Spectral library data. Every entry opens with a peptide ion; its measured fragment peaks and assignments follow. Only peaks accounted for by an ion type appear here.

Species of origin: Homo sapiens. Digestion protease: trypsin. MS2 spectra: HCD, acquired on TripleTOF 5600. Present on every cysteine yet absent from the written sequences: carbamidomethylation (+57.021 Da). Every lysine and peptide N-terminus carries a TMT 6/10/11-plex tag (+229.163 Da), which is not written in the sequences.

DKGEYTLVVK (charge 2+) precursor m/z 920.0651
m/z 136.076, Int. 3 <Y immonium>
m/z 230.170, Int. 100 <cleaved tag>
m/z 345.198, Int. 14 <b1>
m/z 376.277, Int. 29 <y1>
m/z 475.346, Int. 18 <y2>
m/z 526.298, Int. 4 <b5 2+>
m/z 544.332, Int. 5 <int KGE>
m/z 567.811, Int. 4 <b6-H2O 2+>
m/z 574.416, Int. 7 <y3>
m/z 576.819, Int. 6 <b6 2+>
m/z 577.322, Int. 9 <b6 2+ 13C>
m/z 674.469, Int. 4 <a2>
m/z 687.497, Int. 3 <y4>
m/z 702.456, Int. 5 <b2>
m/z 759.483, Int. 7 <b3>
m/z 860.530, Int. 11 <a4>
m/z 888.522, Int. 15 <b4>
m/z 1023.590, Int. 8 <a5>
m/z 1051.587, Int. 9 <b5>
m/z 1124.639, Int. 6 <a6>
m/z 1125.643, Int. 6 <a6 13C>
m/z 1134.623, Int. 6 <b6-H2O>
m/z 1152.635, Int. 11 <b6>
m/z 1237.723, Int. 6 <a7>
m/z 1265.727, Int. 7 <b7>
m/z 1364.784, Int. 4 <b8>
m/z 1365.788, Int. 6 <b8 13C>
Match probability: 0.99

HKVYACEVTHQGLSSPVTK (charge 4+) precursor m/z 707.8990
m/z 110.071, Int. 84 <H immonium>
m/z 133.043, Int. 5 <C(cam) immonium>
m/z 136.076, Int. 6 <Y immonium>
m/z 158.092, Int. 4 <int QG-CO>
m/z 186.087, Int. 4 <int QG>
m/z 230.171, Int. 79 <cleaved tag>
m/z 239.114, Int. 7 <int TH>
m/z 266.125, Int. 8 <int HQ>
m/z 339.236, Int. 4 <a1>
m/z 362.749, Int. 15 <b2 2+>
m/z 367.231, Int. 8 <b1>
m/z 376.277, Int. 43 <y1>
m/z 412.284, Int. 13 <b3 2+>
m/z 477.324, Int. 53 <y2>
m/z 493.816, Int. 21 <b4 2+>
m/z 529.333, Int. 21 <b5 2+>
m/z 576.394, Int. 16 <y3>
m/z 609.348, Int. 30 <b6 2+>
m/z 623.666, Int. 5 <b12 3+>
m/z 673.446, Int. 43 <y4>
m/z 673.870, Int. 100 <b7 2+>
m/z 723.404, Int. 40 <b8 2+>
m/z 760.470, Int. 14 <y5>
m/z 764.922, Int. 39 <b9-H2O 2+>
m/z 773.926, Int. 21 <b9 2+>
m/z 823.554, Int. 4 <b3>
m/z 829.498, Int. 5 <y6-H2O>
m/z 847.508, Int. 17 <y6>
m/z 986.617, Int. 5 <b4>
m/z 1017.633, Int. 4 <y8>
m/z 1346.725, Int. 5 <b7>
Match probability: 0.99

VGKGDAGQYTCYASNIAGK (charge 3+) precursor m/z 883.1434
m/z 133.043, Int. 7 <C(cam) immonium>
m/z 136.075, Int. 25 <Y immonium>
m/z 202.083, Int. 4 <int SN>
m/z 230.170, Int. 100 <cleaved tag>
m/z 262.086, Int. 4 <int TC>
m/z 301.245, Int. 10 <a1>
m/z 329.240, Int. 11 <b1>
m/z 376.277, Int. 23 <y1>
m/z 386.263, Int. 4 <b2>
m/z 425.151, Int. 3 <int YTC>
m/z 433.299, Int. 26 <y2>
m/z 458.289, Int. 39 <b5 2+>
m/z 504.337, Int. 34 <y3>
m/z 522.319, Int. 9 <b7 2+>
m/z 586.348, Int. 26 <b8 2+>
m/z 587.342, Int. 8 <int GKGD>
m/z 617.423, Int. 8 <y4>
m/z 667.880, Int. 6 <b9 2+>
m/z 709.401, Int. 8 <b10-H2O 2+>
m/z 718.408, Int. 7 <b10 2+>
m/z 731.465, Int. 6 <y5>
m/z 798.424, Int. 7 <b11 2+>
m/z 818.503, Int. 10 <y6>
m/z 889.532, Int. 8 <y7>
m/z 915.572, Int. 13 <b5>
m/z 986.612, Int. 3 <b6>
m/z 1043.625, Int. 5 <b7>
m/z 1143.693, Int. 5 <a8>
m/z 1171.695, Int. 7 <b8>
Match probability: 0.99